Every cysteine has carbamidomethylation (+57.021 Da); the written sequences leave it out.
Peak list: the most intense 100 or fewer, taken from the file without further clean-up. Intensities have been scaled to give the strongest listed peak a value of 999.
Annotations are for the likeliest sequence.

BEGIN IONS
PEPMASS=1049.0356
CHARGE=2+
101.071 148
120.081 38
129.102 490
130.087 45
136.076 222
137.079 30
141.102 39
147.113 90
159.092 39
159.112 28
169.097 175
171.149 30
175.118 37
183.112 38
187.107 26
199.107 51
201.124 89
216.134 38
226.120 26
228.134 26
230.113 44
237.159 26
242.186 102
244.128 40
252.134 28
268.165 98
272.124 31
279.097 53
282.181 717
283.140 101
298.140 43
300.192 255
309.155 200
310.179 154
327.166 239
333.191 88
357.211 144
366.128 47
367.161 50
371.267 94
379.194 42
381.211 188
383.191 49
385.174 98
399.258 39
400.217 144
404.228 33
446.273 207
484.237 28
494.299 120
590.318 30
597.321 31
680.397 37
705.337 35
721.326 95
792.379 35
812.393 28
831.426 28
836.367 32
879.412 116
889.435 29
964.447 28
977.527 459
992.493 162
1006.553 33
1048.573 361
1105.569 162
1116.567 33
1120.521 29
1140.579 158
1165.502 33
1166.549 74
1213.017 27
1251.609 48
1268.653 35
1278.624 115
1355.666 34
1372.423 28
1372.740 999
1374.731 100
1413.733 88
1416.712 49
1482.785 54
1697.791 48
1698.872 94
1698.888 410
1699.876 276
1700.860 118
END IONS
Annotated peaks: imm. Q 101.071, imm. F 120.081, a1 129.102, y1-NH3 130.087, imm. Y 136.076, imm. Y isotope 137.079, y1 147.113, b2-NH3 268.165, internal SVL-H2O 282.181, internal PAN 283.140, internal PAE 298.140, internal SVL 300.192, y2 310.179, y3 381.211, b3-NH3 383.191, internal PAES 385.174, b3 400.217, internal PAESV 484.237, y4 494.299, internal PAESVL 597.321, y6 680.397, internal PANFQY 721.326, y14-NH3^2 792.379, b7-NH3 812.393, y9 977.527, b9 1120.521, y10 1140.579, y11-NH3 1251.609, y11 1268.653, b15-H2O 1698.872
ID: [+43.0058]-LKDPANFQYPAESVLAYK, 85% / LK[+43.0058]DPANFQYPAESVLAYK, 5%
These differ only in where the modification sits.
Elemental formula: C97H145N23O29
Calculated monoisotopic mass: 2096.0579 Da
Precursor error: -0.6 ppm
Share of listed intensity explained: 42%
Order not shown by the fragments: L1-D3, P4-F7, P10-E12, S13-V14

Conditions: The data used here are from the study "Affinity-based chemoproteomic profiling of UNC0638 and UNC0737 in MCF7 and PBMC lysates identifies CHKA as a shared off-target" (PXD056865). The sample was prepared from Homo sapiens. Recorded for this sample: strain: MCF7; material: whole cell lysate; extract: affinity pull-down on immobilised UNC0965 (biotinylated UNC0638). Cleaved with trypsin. MS instrument: Q Exactive. Fragment peaks have been charge-reduced to 1+ wherever their charge could be determined.